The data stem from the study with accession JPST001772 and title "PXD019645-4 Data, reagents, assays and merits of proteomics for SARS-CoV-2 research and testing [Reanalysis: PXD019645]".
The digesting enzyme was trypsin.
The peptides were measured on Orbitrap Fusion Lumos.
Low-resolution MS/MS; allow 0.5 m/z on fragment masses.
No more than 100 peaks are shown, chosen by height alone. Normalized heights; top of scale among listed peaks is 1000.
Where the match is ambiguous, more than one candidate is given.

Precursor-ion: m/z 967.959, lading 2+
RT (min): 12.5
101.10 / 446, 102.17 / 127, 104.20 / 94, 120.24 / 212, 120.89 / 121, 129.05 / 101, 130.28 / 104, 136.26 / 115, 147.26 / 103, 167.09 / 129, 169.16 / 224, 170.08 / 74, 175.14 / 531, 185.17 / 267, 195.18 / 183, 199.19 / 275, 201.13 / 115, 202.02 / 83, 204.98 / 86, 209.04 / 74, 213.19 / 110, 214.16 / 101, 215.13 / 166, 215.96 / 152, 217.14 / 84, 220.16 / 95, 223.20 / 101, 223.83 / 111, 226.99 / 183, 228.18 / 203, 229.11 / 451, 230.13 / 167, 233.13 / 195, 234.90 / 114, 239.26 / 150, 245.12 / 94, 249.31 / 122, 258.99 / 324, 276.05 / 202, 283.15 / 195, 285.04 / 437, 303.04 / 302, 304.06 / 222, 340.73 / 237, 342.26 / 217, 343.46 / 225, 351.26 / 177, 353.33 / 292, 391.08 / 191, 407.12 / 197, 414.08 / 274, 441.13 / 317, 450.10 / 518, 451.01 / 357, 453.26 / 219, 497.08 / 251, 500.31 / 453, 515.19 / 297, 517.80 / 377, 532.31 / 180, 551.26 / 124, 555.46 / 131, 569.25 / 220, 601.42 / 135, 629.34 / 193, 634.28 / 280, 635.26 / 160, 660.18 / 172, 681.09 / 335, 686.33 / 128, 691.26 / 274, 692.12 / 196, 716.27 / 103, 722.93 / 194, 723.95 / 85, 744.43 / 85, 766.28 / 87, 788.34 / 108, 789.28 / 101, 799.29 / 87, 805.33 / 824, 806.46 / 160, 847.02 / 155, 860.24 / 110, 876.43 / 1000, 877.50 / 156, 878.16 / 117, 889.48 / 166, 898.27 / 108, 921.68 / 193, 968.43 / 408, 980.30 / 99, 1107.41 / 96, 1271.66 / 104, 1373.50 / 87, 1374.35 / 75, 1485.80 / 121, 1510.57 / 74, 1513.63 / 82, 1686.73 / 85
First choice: SSQM(+15.99)ITFTFANGGVATMR - 99%
Formula: C82H131N23O27S2; Theoretical neutral mass: 1933.9026 Da; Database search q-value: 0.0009; Precursor neutral mass: 1933.903 Da; Stretches of unproven order: S1-Q3, I5-T6, F7-F9, G13-A15, T16-M17
Assignments: 175.14 y1, 407.12 y3, 634.28 y6, 691.26 y7, 805.33 y8, 876.43 y9, 1271.66 y12, 1485.80 y14, 303.04 b3, 450.10 b4, 788.34 y8-17, 285.04 b3-18, 1510.57 b15-18, 806.46 y8 iso1, 877.50 y9 iso1